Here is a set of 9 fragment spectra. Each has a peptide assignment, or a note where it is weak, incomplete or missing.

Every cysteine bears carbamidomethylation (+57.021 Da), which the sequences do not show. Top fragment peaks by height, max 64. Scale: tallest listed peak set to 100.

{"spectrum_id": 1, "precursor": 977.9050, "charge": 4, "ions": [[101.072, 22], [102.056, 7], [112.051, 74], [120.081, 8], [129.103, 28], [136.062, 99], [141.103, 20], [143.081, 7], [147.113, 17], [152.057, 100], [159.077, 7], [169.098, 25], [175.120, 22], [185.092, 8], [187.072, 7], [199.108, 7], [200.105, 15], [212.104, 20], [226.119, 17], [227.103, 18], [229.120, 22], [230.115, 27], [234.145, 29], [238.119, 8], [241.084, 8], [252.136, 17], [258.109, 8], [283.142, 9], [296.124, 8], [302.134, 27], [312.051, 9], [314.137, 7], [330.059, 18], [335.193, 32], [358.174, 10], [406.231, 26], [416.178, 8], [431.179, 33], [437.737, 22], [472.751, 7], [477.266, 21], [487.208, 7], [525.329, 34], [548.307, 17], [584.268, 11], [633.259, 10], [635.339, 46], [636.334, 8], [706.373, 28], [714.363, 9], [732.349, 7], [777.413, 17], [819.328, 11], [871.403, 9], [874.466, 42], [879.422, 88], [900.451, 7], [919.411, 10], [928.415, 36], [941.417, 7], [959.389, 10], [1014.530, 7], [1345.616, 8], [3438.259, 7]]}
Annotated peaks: imm. Q = 101.072; imm. E = 102.056; y(1)-H2O+ = 129.103; y(1)+ = 147.113; int ASA-H2O = 212.104; int ASA = 230.115; y(2)+ = 234.145; int ADA = 258.109; int PES-H2O = 296.124; b(3)+ = 302.134; int PES = 314.137; y(3)+ = 335.193; int QTQ = 358.174; y(4)+ = 406.231; b(4)+ = 431.179; y(10)++ = 437.737; y(5)+ = 477.266; y(6)+ = 548.307; int PESAAQ = 584.268; b(6)+ = 633.259; y(7)+ = 635.339; y(8)+ = 706.373; y(9)+ = 777.413; b(8)+ = 819.328; y(10)+ = 874.466; b(10)-H2O+ = 959.389; y(12)-H3PO4+ = 1014.530; y(15)-H3PO4+ = 1345.616
Possible identities:
* SDVEMADASAAQT(ph)PAPESAAQTQQTDDAS(ph)PAASAAATSK (60%)
* SDVEMADAS(ph)AAQTPAPESAAQTQQTDDAS(ph)PAASAAATSK (20%)
Neutral mass: 3907.591 Da

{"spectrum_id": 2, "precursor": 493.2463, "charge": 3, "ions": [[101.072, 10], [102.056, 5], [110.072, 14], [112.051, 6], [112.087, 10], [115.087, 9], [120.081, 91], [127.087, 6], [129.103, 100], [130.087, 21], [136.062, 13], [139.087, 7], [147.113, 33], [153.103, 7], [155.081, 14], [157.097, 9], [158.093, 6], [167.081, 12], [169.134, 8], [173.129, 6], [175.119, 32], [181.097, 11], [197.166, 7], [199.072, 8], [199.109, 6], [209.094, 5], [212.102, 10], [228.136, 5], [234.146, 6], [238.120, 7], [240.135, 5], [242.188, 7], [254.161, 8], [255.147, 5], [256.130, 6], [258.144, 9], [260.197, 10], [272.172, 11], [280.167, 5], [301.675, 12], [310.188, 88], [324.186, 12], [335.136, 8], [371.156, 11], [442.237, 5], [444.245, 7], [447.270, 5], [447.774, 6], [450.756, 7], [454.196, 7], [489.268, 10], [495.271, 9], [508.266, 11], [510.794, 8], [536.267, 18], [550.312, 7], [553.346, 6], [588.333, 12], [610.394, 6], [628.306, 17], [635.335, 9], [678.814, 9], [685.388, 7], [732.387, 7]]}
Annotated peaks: imm. Q = 101.072; y(1)-H2O+ = 129.103; y(1)-NH3+ = 130.087; y(1)+ = 147.113; b(2)+ = 242.188; y(2)-NH3+ = 258.144; y(4)+ = 489.268; y(5)+ = 588.333; y(6)+ = 685.388
Possible identities:
* KLPGTDT(ph)PVDVQK (85%)
Elemental formula: C61H105N16O24P
Calculated monoisotopic mass: 1476.7225 Da
Mass error: -3.7 ppm
Protein match: Proteasome activator subunit 4 (NCU05620, V5IN29)
Taxon: Neurospora crassa
Neutral mass: 1476.717 Da

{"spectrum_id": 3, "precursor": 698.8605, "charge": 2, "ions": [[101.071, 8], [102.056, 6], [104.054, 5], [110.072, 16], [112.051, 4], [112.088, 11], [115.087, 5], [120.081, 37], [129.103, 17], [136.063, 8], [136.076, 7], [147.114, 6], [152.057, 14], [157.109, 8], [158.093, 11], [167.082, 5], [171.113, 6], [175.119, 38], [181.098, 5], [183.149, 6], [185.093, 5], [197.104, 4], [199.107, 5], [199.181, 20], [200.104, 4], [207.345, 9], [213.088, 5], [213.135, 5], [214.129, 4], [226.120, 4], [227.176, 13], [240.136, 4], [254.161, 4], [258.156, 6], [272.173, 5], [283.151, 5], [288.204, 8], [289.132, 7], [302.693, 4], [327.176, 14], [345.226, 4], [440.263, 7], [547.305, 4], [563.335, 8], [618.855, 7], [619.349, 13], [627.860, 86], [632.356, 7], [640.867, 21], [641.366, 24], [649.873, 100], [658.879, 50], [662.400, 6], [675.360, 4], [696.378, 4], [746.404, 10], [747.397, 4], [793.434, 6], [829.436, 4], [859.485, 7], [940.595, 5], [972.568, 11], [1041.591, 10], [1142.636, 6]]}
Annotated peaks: imm. Q = 101.071; imm. M = 104.054; imm. R-NH3 = 112.088; y(1)-H2O+ = 157.109; y(1)-NH3+ = 158.093; y(1)+ = 175.119; b(2)+ = 258.156; y(2)-NH3+ = 289.132; b(3)-H3PO4+ = 327.176; b(4)-H3PO4+ = 440.263; y(4)+ = 547.305; prec-H3PO4++ = 649.873; y(5)+ = 675.360; y(6)+ = 746.404; y(7)+ = 859.485; y(8)+ = 972.568; y(9)-H3PO4+ = 1041.591; y(10)-H3PO4+ = 1142.636
Possible identities:
* RTS(ph)LIAQLQMR (98%)
Elemental formula: C55H102N19O19PS
Calculated monoisotopic mass: 1395.7058 Da
Mass error: +0.5 ppm
Protein match: Uncharacterized protein (NCU06282, V5IQ75)
Taxon: Neurospora crassa
Neutral mass: 1395.706 Da

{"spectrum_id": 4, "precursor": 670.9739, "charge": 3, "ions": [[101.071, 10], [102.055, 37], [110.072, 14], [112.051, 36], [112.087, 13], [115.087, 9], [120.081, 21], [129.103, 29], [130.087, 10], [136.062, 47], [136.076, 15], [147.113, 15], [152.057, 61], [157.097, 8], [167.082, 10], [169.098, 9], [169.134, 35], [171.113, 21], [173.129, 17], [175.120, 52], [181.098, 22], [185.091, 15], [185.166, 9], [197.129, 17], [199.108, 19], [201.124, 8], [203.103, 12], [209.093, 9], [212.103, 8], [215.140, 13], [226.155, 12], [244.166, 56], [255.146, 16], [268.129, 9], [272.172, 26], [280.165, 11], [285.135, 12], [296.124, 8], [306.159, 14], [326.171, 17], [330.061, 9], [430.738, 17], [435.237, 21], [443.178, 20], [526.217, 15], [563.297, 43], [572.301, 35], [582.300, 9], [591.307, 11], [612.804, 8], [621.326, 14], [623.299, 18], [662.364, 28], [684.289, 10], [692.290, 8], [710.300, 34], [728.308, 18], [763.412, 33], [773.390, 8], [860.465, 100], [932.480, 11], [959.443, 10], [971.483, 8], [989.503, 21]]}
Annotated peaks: imm. Q = 101.071; imm. E = 102.055; imm. R-NH3 = 112.087; imm. Y = 136.076; y(1)+ = 175.120; b(2)-H2O+ = 185.091; b(2)+ = 203.103; y(2)-NH3+ = 255.146; y(2)+ = 272.172; int EPV = 326.171; y(7)++ = 430.738; y(3)+ = 435.237; int PSEE = 443.178; y(4)+ = 563.297; y(5)+ = 662.364; b(7)-H3PO4+ = 728.308; y(6)+ = 763.412; y(7)+ = 860.465; y(8)+ = 989.503
Possible identities:
* TTT(ph)PSEEPVEPTVQYPR (65%)
* TTTPS(ph)EEPVEPTVQYPR (30%)
Protein match: Inner centromere protein ARK-binding domain-containing protein (NCU05211, Q7S9C3)
Taxon: Neurospora crassa
Neutral mass: 2009.900 Da

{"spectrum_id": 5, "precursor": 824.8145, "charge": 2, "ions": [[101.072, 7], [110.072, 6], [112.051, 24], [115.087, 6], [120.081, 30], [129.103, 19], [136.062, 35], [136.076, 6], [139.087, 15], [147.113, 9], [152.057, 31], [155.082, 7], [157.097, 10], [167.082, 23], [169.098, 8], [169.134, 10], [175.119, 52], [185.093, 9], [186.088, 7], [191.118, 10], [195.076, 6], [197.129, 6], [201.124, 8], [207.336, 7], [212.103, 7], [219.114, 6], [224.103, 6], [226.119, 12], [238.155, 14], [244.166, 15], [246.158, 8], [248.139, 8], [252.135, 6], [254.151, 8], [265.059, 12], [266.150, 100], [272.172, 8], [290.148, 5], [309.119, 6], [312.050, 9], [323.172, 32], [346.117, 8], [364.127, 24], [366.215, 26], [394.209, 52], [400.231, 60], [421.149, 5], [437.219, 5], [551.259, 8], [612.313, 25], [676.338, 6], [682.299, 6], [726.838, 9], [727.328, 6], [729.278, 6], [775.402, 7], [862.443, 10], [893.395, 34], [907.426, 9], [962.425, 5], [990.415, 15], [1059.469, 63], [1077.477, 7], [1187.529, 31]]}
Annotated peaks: imm. F = 120.081; int VG-CO = 129.103; int VG = 157.097; b(2)-H3PO4+ = 167.082; int AP = 169.098; int PV-CO = 169.134; y(1)+ = 175.119; int PV = 197.129; int PN = 212.103; int GAP = 226.119; int PVG = 254.151; b(2)+ = 265.059; b(3)-H3PO4+ = 266.150; y(2)+ = 290.148; b(4)-H3PO4+ = 323.172; b(3)-H2O+ = 346.117; b(3)+ = 364.127; b(5)-H3PO4+ = 394.209; b(4)+ = 421.149; y(3)+ = 437.219; y(4)+ = 551.259; y(5)+ = 682.299; y(7)+ = 893.395; y(8)-H3PO4+ = 962.425; y(9)-H3PO4+ = 1059.469; y(11)-H3PO4+ = 1187.529
Possible identities:
* S(ph)PVGAPS(ph)PNMNFDR (99%)
Elemental formula: C63H99N19O27P2S
Calculated monoisotopic mass: 1647.6154 Da
Mass error: -0.6 ppm
Protein match: PH domain-containing protein (NCU02425, V5IKZ9)
Taxon: Neurospora crassa
Neutral mass: 1647.614 Da

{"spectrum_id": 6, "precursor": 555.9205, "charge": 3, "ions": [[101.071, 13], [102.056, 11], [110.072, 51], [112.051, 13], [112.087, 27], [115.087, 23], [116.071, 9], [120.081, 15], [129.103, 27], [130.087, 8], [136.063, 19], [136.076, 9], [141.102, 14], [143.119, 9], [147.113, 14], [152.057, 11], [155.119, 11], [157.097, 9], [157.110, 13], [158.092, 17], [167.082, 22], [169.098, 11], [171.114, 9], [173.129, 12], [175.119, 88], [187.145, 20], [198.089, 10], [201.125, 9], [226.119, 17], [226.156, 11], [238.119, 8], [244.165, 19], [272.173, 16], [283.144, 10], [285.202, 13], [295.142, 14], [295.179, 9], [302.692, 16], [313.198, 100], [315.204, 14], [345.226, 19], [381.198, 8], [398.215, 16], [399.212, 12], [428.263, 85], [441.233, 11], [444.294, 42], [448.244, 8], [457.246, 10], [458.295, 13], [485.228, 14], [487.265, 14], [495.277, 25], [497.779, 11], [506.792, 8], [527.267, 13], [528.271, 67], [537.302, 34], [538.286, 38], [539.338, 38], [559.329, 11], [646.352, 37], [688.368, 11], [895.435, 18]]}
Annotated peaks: imm. Q = 101.071; imm. E = 102.056; imm. R-NH3 = 112.087; y(1)-H2O+ = 157.110; y(1)-NH3+ = 158.092; b(2)-H3PO4+ = 167.082; y(1)+ = 175.119; b(3)-H3PO4+ = 295.142; y(3)+ = 345.226; y(4)+ = 444.294; y(5)+ = 559.329; y(6)+ = 646.352
Possible identities:
* S(ph)PQSPQESVSDVGLR (90%)
Elemental formula: C65H109N20O29P
Calculated monoisotopic mass: 1664.7407 Da
Mass error: -0.6 ppm
Protein match: BAG domain-containing protein (NCU01220, Q1K829)
Taxon: Neurospora crassa
Neutral mass: 1664.740 Da

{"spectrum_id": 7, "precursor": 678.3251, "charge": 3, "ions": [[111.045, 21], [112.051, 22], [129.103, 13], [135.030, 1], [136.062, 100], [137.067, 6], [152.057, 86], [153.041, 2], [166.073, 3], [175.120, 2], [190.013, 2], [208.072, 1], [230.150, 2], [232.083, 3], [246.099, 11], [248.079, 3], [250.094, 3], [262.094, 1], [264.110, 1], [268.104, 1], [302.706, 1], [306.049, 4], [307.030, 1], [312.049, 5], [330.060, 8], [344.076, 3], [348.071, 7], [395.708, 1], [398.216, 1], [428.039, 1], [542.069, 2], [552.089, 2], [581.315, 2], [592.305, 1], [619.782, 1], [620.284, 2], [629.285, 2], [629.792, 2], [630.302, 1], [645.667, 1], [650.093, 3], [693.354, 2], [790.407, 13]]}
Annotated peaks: y(1)+ = 175.120; b(5)-H2O++ = 268.104; y(8)++ = 395.708; b(4)-H3PO4+ = 398.216; y(6)+ = 592.305; prec-H3PO4+++ = 645.667; y(7)+ = 693.354; y(8)+ = 790.407
Possible identities:
* RS(ph)ATGTTSTATKPTASSATR (25%)
* RSAT(ph)GTTSTATKPTASSATR (15%)
* RSATGTTSTAT(ph)KPTASSATR (15%)
* RSATGTTS(ph)TATKPTASSATR (10%)
Neutral mass: 2031.953 Da

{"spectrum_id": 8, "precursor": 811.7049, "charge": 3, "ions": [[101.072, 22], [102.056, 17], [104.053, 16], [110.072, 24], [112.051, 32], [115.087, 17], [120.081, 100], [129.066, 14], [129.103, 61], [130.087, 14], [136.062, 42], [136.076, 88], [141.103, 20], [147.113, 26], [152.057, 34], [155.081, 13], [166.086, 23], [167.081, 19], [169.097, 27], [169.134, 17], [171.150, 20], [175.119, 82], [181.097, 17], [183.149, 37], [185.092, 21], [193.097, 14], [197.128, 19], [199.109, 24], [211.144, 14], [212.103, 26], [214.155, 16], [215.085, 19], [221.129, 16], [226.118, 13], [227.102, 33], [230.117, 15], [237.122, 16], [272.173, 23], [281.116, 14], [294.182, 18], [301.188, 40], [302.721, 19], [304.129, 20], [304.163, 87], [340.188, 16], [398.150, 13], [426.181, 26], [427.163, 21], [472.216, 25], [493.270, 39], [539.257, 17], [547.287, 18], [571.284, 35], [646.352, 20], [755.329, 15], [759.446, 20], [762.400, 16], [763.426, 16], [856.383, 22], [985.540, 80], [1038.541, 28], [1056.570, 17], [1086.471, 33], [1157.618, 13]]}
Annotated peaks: a(1)+ = 101.072; imm. E = 102.056; imm. M = 104.053; imm. Y = 136.076; y(1)+ = 175.119; b(2)-H2O+ = 212.103; b(2)+ = 230.117; y(2)+ = 304.163; int PEI = 340.188; y(8)++ = 493.270; y(4)+ = 547.287; y(5)+ = 646.352; y(6)+ = 759.446; y(8)+ = 985.540; y(9)+ = 1056.570; y(10)+ = 1157.618
Possible identities:
* QTMT(ph)PCGTVGYTAPEIVKDER (70%)
* QTMTPCGT(ph)VGYTAPEIVKDER (15%)
Protein match: Serine/threonine-protein kinase (camk-4, V5IPS5)
Taxon: Neurospora crassa
Neutral mass: 2432.093 Da

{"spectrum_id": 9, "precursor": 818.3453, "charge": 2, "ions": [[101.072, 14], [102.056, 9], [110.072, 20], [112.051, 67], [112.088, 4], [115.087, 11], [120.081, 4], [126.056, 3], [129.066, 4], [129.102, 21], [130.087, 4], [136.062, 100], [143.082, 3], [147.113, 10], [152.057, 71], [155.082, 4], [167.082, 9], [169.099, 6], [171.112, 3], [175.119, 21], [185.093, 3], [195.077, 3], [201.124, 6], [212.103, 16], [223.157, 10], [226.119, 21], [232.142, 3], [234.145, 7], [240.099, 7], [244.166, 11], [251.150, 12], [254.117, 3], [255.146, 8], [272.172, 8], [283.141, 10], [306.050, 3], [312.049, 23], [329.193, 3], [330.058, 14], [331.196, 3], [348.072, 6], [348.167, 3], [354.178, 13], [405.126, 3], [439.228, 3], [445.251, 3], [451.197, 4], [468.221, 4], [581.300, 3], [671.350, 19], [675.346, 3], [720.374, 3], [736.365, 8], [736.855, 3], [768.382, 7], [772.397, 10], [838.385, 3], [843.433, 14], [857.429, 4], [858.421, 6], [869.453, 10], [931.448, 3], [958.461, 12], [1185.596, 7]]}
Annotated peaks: imm. Q = 101.072; imm. H = 110.072; y(1)-H2O+ = 129.102; y(1)-NH3+ = 130.087; y(1)+ = 147.113; a(2)+ = 223.157; y(2)+ = 234.145; b(2)+ = 251.150; b(3)-H2O+ = 348.167
Possible identities:
* HLDTS(ph)CPGSPQAASK (25%)
* HLDT(ph)SCPGSPQAASK (20%)
* HLDTSCPGS(ph)PQAASK (15%)
Neutral mass: 1634.676 Da

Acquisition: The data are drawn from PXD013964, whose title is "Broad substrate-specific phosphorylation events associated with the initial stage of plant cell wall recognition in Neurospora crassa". Sample origin: Neurospora crassa. Cleavage enzyme: trypsin. The peptides were measured on Q Exactive.